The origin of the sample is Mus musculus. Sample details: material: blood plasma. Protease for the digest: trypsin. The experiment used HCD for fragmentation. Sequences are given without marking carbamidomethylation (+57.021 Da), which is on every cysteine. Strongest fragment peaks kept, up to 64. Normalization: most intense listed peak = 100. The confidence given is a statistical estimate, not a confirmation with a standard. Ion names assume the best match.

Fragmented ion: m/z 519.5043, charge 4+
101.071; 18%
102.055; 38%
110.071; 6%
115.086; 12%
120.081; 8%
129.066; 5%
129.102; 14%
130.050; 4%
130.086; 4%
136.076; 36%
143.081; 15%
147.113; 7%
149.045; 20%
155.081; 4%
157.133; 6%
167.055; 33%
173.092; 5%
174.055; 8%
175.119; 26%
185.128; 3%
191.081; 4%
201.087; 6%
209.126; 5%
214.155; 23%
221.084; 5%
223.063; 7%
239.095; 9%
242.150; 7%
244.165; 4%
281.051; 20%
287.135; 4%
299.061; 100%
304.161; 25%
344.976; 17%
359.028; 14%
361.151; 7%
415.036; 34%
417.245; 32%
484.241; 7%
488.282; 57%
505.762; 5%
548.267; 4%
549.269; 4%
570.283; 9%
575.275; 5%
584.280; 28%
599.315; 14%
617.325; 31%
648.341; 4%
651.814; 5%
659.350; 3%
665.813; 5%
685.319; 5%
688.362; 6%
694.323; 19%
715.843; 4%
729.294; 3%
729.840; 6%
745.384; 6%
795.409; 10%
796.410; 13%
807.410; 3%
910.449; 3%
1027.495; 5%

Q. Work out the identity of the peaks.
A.
175.12 y1 +R
304.16 y2 +E
417.25 y3 +L
209.13 y3^2
488.28 y4 +A
617.33 y5 +E
688.36 y6 +A
745.38 y7 +G
143.08 b2 +AA
361.15 b3 +W[+31.9898]
659.35 b6 +GKI
910.45 b9 +GGH
484.24 b10^2 +G
584.28 b12^2 +AE
665.81 b13^2 +Y
694.32 b14^2 +G
729.84 b15^2 +A
287.14 y2-17
599.32 y5-18
575.28 b12-18^2
685.32 b14-18^2
115.09 a2
101.07 int. GA-28
129.07 int. GA
157.13 int. AL-28
173.09 int. AE-28
185.13 int. AL
201.09 int. AE
102.06 imm. E
110.07 imm. H
136.08 imm. Y

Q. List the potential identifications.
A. AAW[+31.9898]GKIGGHGAEYGAEALER (confidence 90%)

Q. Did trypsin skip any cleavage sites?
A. The missed-cleavage count is 1, with no cut after K5.

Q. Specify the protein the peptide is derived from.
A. Hemoglobin subunit alpha (Hba, P01942), residues 13 to 32; it is shared, with other genes numbering 5.

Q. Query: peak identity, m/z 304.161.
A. The peak at m/z 304.161 comes from y2, that is, the last 2 residues (ER), charge 1+.